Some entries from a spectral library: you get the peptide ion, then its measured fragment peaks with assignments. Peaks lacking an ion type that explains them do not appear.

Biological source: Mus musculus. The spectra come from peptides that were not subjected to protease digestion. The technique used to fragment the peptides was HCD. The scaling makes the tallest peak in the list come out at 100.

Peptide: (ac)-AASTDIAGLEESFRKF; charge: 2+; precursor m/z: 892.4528
102.0556 15 imm E
120.0812 42 imm F
185.0924 67 b2+
244.1296 21 a3+
254.1139 38 b3-H2O+
272.1245 69 b3+
286.1038 20 int(STD-H2O)
304.1144 36 int(STD)
355.1617 68 b4-H2O+
373.1725 14 b4+
375.1518 48 int(ASTD)
470.1891 68 b5-H2O+
488.1996 90 b5+
601.2839 44 b6+
648.8519 19 y11++
672.3209 14 b7+
684.3840 23 y5+
729.3429 13 b8+
800.9068 12 b15-H2O++
813.4265 25 y6+
835.9239 12 y15++
836.4254 13 y15++ isotope
942.4690 38 y7+
1055.5538 17 y8+
1112.5754 94 y9+
1183.6129 100 y10+
1296.6976 18 y11+
1411.7246 20 y12+
Confidence: 0.99

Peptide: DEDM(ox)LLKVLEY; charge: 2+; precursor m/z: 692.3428
102.0556 40 imm E
104.0535 10 imm M
136.0760 100 imm Y
182.0815 97 y1+
185.1651 10 int(VL-CO)
213.1600 11 int(VL)
215.1394 20 int(LE-CO)
217.0823 40 a2+
243.1343 33 int(LE)
245.0772 28 b2+
263.0700 20 int(DM(ox))
293.1136 100 y2-H2O+
311.1241 13 y2+
360.1042 27 b3+
376.1542 12 int(DM(ox)L)
470.2982 14 int(KVLE)
507.1401 28 b4+
592.2291 15 a5+
620.2241 28 b5+
651.3721 22 y5+
733.3085 30 b6+
764.4565 15 y6+
960.4717 40 b8+
1073.5570 19 b9+
Confidence: 0.99

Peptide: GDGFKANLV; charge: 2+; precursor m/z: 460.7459
118.0868 100 y1+
120.0812 32 imm F
145.0611 52 a2+
173.0561 47 b2+
186.0877 9 int(AN)
230.0776 9 b3+
231.1707 19 y2+
404.2298 9 int(GFKA)
427.2670 12 int(KANL)
527.3198 12 y5-NH3+
544.3463 11 y5+
558.2680 13 b6-H2O+
576.2785 9 b6+
672.3112 15 b7-H2O+
690.3217 51 b7+
731.4094 8 y7-NH3+
748.4364 11 y7+
803.4058 19 b8+
Confidence: 0.99

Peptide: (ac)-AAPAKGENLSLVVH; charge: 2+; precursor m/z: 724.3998
110.0717 24 imm H
141.1022 3 int(AP-CO)
156.0769 100 y1+
169.0972 6 int(AP)
185.0921 4 b2+
200.1394 3 int(AK)
237.1346 6 y2-H2O+
255.1452 39 y2+
282.1448 9 b3+
297.1921 14 int(PAK)
353.1819 2 b4+
354.2135 8 y3+
447.7375 2 b9++
467.2977 2 y4+
482.2484 7 b10-H2O++
491.2537 3 b10++
538.7904 6 b11-H2O++
548.3118 6 y10++
554.3296 3 y5+
632.3566 21 y12++
667.8749 4 y13++
781.3834 2 b8+
910.4990 6 y8+
963.4891 6 b10-H2O+
967.5206 10 y9+
1094.5842 2 b11+
1095.6135 2 y10+
1193.6528 2 b12+
1263.7062 2 y12+
1292.7217 3 b13+
Confidence: 0.99